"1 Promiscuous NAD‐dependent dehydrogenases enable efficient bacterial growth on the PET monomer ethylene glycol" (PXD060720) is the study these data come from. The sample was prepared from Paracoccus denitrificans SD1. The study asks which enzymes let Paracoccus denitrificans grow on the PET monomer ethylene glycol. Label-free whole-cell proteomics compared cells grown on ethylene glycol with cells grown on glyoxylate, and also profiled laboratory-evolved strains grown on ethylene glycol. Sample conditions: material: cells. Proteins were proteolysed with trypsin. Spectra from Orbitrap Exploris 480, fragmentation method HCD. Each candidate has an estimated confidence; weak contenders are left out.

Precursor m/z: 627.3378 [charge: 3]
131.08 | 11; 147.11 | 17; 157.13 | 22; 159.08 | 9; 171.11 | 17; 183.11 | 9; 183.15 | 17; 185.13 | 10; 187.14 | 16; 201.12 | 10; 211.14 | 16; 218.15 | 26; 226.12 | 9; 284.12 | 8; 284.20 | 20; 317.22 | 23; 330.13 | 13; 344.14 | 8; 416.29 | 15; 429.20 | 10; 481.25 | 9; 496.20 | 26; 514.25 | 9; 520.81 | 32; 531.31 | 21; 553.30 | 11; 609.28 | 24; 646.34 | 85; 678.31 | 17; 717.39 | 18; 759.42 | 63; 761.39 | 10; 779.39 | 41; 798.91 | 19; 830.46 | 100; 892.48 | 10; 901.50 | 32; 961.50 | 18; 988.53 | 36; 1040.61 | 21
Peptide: LGLPDGPELSAAIDDVVAK - firm, 99%
Chemical formula: C83H138N20O29
Matched intensity: 82%
Bond coverage: 14 of 18
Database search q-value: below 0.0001
From protein: DUF2853 family protein (Pden_2684, A1B5H7)
Species: Paracoccus denitrificans
Measured neutral mass: 1878.992 Da
Order not shown by the fragments: L1-G2, P4-G6, P7-E8
What each peak is:
y1 +K 147.11
y2 +A 218.15
y3 +V 317.22
y4 +V 416.29
y5 +D 531.31
y6 +D 646.34
y7 +I 759.42
y8 +A 830.46
y9 +A 901.50
y10 +S 988.53
y16++ 798.91
b2 +LG 171.11
b3 +L 284.20
b6 +PDG 553.30
b8 +PE 779.39
b9 +L 892.48
y2-NH3 201.12
b8-H2O 761.39
b10-H2O 961.50
SA-CO internal 131.08
AI-CO internal 157.13
SA internal 159.08
LP-CO internal 183.15
AI internal 185.13
LP internal 211.14
GPE internal 284.12
DDV internal 330.13
IDD internal 344.14
DDVV internal 429.20
PDGPE internal 496.20